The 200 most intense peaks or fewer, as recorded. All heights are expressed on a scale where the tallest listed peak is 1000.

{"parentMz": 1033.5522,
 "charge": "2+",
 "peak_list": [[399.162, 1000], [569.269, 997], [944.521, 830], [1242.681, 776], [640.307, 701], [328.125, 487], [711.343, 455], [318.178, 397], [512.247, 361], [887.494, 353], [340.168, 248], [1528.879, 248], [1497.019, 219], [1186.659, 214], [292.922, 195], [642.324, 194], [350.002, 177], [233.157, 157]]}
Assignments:
318.178 y3
887.494 y10
944.521 y11
1242.681 y15
328.125 b4
399.162 b5
512.247 b6
569.269 b7
640.307 b8
711.343 b9
Leading candidate: (+27.99)-GGNAALGAAIGAAVGGGTGALIGNK
Certainty: low

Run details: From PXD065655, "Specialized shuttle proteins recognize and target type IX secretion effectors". Sample from Flavobacterium johnsoniae. Sample details: strain: CJ1827 (streptomycin-resistant derivative of ATCC 17061); material: cell lysate; medium: Casitone Yeast Extract (CYE); extract: anti-GFP co-immunoprecipitation after DSSO cross-linking. Digestion was done with trypsin. MS/MS acquired on Q Exactive Plus. Note that fragments of known charge are reported as if singly charged.